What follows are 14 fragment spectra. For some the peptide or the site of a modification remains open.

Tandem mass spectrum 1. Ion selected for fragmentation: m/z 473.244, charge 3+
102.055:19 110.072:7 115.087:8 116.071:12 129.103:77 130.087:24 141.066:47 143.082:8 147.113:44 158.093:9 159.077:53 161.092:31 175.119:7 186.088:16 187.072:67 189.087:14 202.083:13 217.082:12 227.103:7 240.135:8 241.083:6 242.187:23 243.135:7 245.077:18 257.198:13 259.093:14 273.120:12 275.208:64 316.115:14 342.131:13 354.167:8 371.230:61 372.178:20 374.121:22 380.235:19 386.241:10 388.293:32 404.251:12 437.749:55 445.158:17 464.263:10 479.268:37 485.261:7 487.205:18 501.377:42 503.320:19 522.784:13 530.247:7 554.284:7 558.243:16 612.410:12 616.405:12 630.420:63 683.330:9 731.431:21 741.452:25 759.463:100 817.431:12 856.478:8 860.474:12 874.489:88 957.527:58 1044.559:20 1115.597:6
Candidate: no confident match
Precursor neutral mass: 1416.710 Da

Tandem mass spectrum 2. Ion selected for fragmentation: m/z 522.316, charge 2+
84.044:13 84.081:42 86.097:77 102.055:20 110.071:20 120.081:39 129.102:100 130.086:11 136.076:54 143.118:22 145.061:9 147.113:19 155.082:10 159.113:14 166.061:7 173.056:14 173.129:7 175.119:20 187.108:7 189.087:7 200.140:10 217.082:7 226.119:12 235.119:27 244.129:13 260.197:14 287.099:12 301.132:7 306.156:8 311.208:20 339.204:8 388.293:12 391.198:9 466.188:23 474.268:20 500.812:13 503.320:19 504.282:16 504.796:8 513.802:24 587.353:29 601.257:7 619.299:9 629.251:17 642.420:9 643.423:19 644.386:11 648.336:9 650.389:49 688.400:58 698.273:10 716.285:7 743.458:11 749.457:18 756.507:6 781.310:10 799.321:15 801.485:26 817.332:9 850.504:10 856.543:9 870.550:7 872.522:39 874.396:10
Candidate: no peptide assigned
Precursor neutral mass: 1042.617 Da

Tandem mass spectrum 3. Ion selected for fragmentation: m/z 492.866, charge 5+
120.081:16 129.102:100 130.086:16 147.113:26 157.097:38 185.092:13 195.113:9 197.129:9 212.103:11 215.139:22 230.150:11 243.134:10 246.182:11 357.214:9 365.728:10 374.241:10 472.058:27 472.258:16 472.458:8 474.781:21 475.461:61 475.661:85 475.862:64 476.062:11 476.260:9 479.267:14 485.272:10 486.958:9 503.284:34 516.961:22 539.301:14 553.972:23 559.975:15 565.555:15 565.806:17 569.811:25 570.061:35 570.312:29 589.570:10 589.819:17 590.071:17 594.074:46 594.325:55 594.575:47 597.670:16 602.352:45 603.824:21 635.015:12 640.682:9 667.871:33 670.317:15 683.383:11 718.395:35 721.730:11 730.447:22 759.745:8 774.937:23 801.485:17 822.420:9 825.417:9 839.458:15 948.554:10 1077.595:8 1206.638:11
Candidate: unknown
Precursor neutral mass: 2459.294 Da

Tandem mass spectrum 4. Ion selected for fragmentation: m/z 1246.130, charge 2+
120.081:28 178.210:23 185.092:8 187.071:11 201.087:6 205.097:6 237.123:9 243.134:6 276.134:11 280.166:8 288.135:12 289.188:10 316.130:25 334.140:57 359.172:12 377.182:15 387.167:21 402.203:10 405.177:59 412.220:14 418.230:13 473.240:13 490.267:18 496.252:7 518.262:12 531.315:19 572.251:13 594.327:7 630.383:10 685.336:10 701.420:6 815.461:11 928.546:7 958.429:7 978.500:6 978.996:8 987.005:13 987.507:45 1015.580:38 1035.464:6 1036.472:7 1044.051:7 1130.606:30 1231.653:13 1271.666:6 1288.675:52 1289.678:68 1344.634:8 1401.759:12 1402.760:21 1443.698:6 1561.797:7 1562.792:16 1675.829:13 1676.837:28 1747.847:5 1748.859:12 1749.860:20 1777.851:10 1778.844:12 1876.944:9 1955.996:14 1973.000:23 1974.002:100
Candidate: EGFAIPSIN(deam)C(cam)IGTN(deam)SINAVLEAAK (confidence 70%); EGFAIPSINC(cam)IGTN(deam)SINAVLEAAK isolated at M+1 (confidence 20%)
A deamidated peptide is hard to tell from a heavier isotope of the unmodified one.
Precursor neutral mass: 2490.245 Da
Ions assigned for the leading candidate:
mz,ion
120.081,imm F
185.092,int. PS
187.071,b2
201.087,int. EA
205.097,int. GF
243.134,int. LE
276.134,int. GFA
289.188,y3
316.130,b3-H2O
334.140,b3
377.182,a4
387.167,b4-H2O
405.177,b4
418.230,y4
490.267,a5
518.262,b5
531.315,y5
630.383,y6
701.420,y7
928.546,y9
978.500,y19-H2O(2+)
978.996,y19-H2O(2+)+i
1015.580,y10
1130.606,y11
1231.653,y12
1288.675,y13
1289.678,y13+i
1401.759,y14
1402.760,y14+i
1561.797,y15
1876.944,y18
1974.002,y19

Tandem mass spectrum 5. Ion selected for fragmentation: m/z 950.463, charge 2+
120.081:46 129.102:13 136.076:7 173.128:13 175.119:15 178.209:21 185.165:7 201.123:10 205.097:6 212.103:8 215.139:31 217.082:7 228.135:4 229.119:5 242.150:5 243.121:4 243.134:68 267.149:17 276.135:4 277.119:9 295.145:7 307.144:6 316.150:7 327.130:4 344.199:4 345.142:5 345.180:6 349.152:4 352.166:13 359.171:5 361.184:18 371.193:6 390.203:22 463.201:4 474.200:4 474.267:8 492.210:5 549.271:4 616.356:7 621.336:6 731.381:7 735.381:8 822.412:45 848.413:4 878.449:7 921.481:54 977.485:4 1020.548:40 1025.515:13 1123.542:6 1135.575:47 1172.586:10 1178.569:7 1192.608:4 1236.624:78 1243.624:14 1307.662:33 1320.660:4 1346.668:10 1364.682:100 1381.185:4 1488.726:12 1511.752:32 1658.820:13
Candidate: none found
Precursor neutral mass: 1898.911 Da

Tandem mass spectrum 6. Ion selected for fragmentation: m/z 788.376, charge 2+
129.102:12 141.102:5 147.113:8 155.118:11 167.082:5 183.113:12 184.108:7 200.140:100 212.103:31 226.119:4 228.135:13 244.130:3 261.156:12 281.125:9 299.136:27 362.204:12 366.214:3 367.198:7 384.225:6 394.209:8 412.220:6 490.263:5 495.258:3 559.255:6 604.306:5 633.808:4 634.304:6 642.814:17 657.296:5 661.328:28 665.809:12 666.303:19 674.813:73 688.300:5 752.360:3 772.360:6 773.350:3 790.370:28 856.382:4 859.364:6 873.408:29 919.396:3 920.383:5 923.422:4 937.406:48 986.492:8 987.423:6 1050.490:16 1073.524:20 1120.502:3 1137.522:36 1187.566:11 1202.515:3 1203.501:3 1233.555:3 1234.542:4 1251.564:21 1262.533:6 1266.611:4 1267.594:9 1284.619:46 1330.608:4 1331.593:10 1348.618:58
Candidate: NIPNSIM(ox)EGNQTNK (confidence 99%)
Precursor neutral mass: 1574.737 Da
Ions assigned:
mz,ion
129.102,y1-H2O
147.113,y1
184.108,int. PN-CO
200.140,a2
212.103,int. PN
228.135,b2
244.130,y2-NH3
261.156,y2
281.125,int. PNS-H2O
299.136,int. PNS
362.204,y3
412.220,int. IPNS
490.263,y4
559.255,int. PNSIM(ox)
604.306,y5
642.814,y12-CH4SO(2+)
661.328,y6
665.809,y12-H2O(2+)
666.303,y12-NH3(2+)
674.813,y12(2+)
688.300,int. PNSIM(ox)E
772.360,y7-H2O
773.350,y7-NH3
790.370,y7
873.408,y8-CH4SO
919.396,y8-H2O
920.383,y8-NH3
937.406,y8
986.492,y9-CH4SO
1050.490,y9
1073.524,y10-CH4SO
1120.502,y10-NH3
1137.522,y10
1187.566,y11-CH4SO
1233.555,y11-H2O
1234.542,y11-NH3
1251.564,y11
1284.619,y12-CH4SO
1330.608,y12-H2O
1331.593,y12-NH3
1348.618,y12

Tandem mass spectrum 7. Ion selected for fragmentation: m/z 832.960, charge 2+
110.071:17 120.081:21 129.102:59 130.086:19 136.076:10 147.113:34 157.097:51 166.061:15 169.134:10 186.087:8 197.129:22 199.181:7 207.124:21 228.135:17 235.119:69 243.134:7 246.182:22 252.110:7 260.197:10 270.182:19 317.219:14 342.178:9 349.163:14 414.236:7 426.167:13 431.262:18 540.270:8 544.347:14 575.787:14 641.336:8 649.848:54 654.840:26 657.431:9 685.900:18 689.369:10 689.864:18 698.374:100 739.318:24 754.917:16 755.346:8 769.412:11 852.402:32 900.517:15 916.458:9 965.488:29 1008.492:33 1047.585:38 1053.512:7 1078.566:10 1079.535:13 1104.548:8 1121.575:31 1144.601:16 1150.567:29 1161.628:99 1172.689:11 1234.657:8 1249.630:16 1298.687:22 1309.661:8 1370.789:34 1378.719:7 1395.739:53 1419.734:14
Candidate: (ac)-ILPHNFNEILNAVK isolated at M+1 (confidence 90%)
Precursor neutral mass: 1663.905 Da (M+1 peak)
Ions assigned:
mz,ion
110.071,imm H
120.081,imm F
129.102,y1-H2O
130.086,y1-NH3
147.113,y1
186.087,int. NA
207.124,int. PH-CO
228.135,int. LN
235.119,int. PH
243.134,int. EI
246.182,y2
252.110,int. HN
317.219,y3
349.163,int. PHN
414.236,y4-NH3
431.262,y4
544.347,y5
641.336,y11-NH3(2+)
649.848,y11(2+)
657.431,y6
689.369,y12-H2O(2+)
689.864,y12-NH3(2+)
698.374,y12(2+)
739.318,int. PHNFNE
754.917,y13(2+)
900.517,y8
1047.585,y9
1144.601,y10-NH3
1161.628,y10
1298.687,y11
1378.719,y12-NH3
1395.739,y12

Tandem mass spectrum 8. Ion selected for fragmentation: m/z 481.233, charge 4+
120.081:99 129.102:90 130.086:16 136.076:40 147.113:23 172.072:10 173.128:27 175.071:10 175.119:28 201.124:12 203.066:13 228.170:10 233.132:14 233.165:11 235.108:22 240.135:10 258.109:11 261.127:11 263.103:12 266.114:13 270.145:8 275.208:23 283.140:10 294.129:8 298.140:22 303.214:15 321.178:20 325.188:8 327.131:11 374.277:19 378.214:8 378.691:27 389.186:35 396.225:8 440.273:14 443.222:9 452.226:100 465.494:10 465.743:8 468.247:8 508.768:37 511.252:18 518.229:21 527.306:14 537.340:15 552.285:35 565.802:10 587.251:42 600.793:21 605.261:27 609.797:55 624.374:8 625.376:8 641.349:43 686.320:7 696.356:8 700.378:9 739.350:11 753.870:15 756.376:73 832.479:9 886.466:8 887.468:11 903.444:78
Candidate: M(ox)LQESVDSLFDNSHKR (confidence 99%)
Precursor neutral mass: 1920.903 Da
Ions assigned:
mz,ion
120.081,imm F
173.128,int. SL-CO
175.071,int. DS-CO
175.119,y1
201.124,int. SL
203.066,int. DS
233.132,a2
235.108,int. FD-CO
258.109,int. QE
261.127,b2
263.103,int. FD
303.214,y2
321.178,y5(2+)
325.188,b3-CH4SO
378.691,y6(2+)
389.186,b3
440.273,y3
443.222,y7-H2O(2+)
452.226,y7(2+)
508.768,y8(2+)
518.229,b4
527.306,y4
552.285,y9(2+)
587.251,b5-H2O
600.793,y10-H2O(2+)
605.261,b5
609.797,y10(2+)
641.349,y5
686.320,b6-H2O
739.350,y6-NH3
756.376,y6
903.444,y7

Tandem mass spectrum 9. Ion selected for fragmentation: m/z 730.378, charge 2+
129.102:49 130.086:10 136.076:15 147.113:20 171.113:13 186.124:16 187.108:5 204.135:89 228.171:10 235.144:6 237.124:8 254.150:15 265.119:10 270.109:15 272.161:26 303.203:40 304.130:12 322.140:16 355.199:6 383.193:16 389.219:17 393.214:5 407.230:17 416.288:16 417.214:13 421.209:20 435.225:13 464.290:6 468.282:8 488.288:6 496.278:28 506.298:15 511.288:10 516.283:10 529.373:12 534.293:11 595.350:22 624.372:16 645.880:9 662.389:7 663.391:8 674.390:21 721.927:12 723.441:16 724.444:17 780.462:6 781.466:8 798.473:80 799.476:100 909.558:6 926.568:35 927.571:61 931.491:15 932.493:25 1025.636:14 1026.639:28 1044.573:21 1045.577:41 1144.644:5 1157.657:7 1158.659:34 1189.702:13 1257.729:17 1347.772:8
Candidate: unassigned
Precursor neutral mass: 1458.741 Da

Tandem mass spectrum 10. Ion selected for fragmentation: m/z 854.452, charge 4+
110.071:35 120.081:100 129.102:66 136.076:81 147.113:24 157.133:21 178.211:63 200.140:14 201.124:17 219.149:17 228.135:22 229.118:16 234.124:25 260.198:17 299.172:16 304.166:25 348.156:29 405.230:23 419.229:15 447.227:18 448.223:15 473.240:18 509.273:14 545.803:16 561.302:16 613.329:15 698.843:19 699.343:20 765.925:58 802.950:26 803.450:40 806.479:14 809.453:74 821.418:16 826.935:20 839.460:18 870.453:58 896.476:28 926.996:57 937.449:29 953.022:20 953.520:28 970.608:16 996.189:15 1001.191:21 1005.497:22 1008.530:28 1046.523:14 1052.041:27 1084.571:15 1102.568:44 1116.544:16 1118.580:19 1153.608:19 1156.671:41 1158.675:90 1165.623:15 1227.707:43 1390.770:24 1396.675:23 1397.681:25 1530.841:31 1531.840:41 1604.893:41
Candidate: no reliable match
Precursor neutral mass: 3413.779 Da

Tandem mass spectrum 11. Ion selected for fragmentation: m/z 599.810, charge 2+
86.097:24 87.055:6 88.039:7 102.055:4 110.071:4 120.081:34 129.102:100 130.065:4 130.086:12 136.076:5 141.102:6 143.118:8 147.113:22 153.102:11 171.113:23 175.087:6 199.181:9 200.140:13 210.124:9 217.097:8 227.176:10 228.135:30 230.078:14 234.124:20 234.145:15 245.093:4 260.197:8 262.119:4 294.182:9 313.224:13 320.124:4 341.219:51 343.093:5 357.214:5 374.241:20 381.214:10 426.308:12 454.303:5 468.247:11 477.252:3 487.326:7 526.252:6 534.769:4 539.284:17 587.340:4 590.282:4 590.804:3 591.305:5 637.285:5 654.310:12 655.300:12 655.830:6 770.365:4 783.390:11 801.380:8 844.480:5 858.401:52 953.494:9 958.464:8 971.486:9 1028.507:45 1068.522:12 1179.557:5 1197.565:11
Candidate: (ac)-KGLGFDASSFK (confidence 99%)
Precursor neutral mass: 1197.605 Da
Ions assigned:
mz,ion
86.097,imm L/I
88.039,imm D
120.081,imm F
129.102,y1-H2O
130.086,y1-NH3
143.118,a1
147.113,y1
171.113,b1
200.140,a2
210.124,b2-H2O
228.135,b2
294.182,y2
313.224,a3
320.124,int. GFD
341.219,b3
381.214,y3
468.247,y4
539.284,y5
590.804,precursor-H2O(2+)
591.305,precursor-H2O(2+)+i
637.285,y6-NH3
654.310,y6
801.380,y7
858.401,y8
971.486,y9
1028.507,y10

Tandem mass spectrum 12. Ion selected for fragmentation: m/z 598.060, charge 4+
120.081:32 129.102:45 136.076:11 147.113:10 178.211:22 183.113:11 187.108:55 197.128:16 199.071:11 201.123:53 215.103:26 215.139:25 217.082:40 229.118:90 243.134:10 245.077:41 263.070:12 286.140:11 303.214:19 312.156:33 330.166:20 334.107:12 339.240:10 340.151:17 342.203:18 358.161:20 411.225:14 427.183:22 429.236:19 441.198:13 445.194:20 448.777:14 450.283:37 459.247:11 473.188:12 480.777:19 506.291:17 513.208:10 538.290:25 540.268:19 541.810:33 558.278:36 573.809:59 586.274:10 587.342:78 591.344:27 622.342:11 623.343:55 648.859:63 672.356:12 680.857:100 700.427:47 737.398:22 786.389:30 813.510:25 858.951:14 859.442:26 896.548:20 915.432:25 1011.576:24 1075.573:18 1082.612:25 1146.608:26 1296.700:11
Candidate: VELSELDEIDVADM(ox)LLHFRK isolated at M+1 (confidence 99%)
Precursor neutral mass: 2388.211 Da (M+1 peak)
Ions assigned:
mz,ion
120.081,imm F
129.102,y1-H2O
147.113,y1
187.108,int. DV-CO
199.071,int. SE-H2O
201.123,a2
215.103,int. DV
215.139,int. EL-CO
217.082,int. SE
229.118,b2
243.134,int. EL
245.077,int. DE
263.070,int. DM(ox)
286.140,int. DVA
303.214,y2
312.156,int. ELS-H2O
330.166,int. ELS
334.107,int. ADM(ox)
340.151,int. ELD-H2O
342.203,b3
358.161,int. ELD
411.225,b4-H2O
429.236,b4
445.194,int. SELD
448.777,y7-CH4SO(2+)
450.283,y3
473.188,int. DEID
480.777,y7(2+)
506.291,y8-CH4SO(2+)
538.290,y8(2+)
540.268,b5-H2O
541.810,y9-CH4SO(2+)
558.278,b5
573.809,y9(2+)
587.342,y4
591.344,y10-CH4SO(2+)
623.343,y10(2+)
648.859,y11-CH4SO(2+)
680.857,y11(2+)
700.427,y5
737.398,y12(2+)
786.389,b7
813.510,y6
859.442,y14(2+)
896.548,y7-CH4SO
915.432,b8
1011.576,y8-CH4SO
1075.573,y8
1082.612,y9-CH4SO
1146.608,y9
1296.700,y11-CH4SO

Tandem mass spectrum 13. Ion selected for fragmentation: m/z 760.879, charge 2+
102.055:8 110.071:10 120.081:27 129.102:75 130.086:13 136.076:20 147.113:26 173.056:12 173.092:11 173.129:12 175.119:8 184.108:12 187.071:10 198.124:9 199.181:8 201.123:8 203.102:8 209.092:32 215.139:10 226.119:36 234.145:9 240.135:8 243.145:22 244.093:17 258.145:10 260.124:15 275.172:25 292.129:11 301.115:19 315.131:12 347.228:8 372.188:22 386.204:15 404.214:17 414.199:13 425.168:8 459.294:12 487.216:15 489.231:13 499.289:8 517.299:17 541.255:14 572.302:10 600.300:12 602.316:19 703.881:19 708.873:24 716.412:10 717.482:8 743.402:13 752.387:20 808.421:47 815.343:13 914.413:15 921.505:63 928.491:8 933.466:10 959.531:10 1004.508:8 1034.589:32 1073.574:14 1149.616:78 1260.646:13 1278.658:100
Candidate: unassigned
Precursor neutral mass: 1519.743 Da

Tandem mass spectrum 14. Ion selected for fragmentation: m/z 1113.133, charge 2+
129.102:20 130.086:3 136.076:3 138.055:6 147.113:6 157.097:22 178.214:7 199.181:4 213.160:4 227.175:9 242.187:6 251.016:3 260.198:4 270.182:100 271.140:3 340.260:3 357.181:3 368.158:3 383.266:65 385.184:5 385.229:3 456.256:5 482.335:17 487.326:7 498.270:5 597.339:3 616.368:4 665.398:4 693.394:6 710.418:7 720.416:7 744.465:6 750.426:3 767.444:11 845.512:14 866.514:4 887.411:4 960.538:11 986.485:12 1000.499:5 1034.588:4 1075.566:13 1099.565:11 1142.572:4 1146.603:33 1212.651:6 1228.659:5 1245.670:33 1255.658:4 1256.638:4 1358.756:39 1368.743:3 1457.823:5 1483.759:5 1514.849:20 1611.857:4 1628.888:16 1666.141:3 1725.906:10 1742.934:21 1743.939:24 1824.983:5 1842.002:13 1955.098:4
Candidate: (ac)-IIIVNNGVIVADDTKENIIK isolated at M+2 (confidence 45%); (ac)-IIIVN(deam)NGVIVADDTKENIIK isolated at M+1 (confidence 40%); (ac)-IIIVNN(deam)GVIVADDTKENIIK isolated at M+1 (confidence 15%)
A deamidated peptide is hard to tell from a heavier isotope of the unmodified one.
Precursor neutral mass: 2224.251 Da (M+2 peak)
Ions assigned for the leading candidate:
mz,ion
129.102,y1-H2O
130.086,y1-NH3
147.113,y1
157.097,int. GV
199.181,int. II-CO
213.160,int. IV
227.175,int. II
242.187,y2-H2O
260.198,y2
270.182,int. GVI
271.140,int. NGV
357.181,int. ENI
383.266,int. VIVA
385.184,int. VNNG
487.326,y4
616.368,y5
720.416,y13-H2O(2+)
744.465,y6
845.512,y7
960.538,y8
1034.588,y19(2+)
1075.566,y9
1146.603,y10
1245.670,y11
1358.756,y12
1457.823,y13
1514.849,y14
1611.857,y15-NH3
1628.888,y15
1725.906,y16-NH3
1742.934,y16
1743.939,y16+i
1824.983,y17-NH3
1842.002,y17
1955.098,y18

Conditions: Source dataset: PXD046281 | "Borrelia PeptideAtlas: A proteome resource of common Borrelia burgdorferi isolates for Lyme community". Taxonomy: Borreliella burgdorferi. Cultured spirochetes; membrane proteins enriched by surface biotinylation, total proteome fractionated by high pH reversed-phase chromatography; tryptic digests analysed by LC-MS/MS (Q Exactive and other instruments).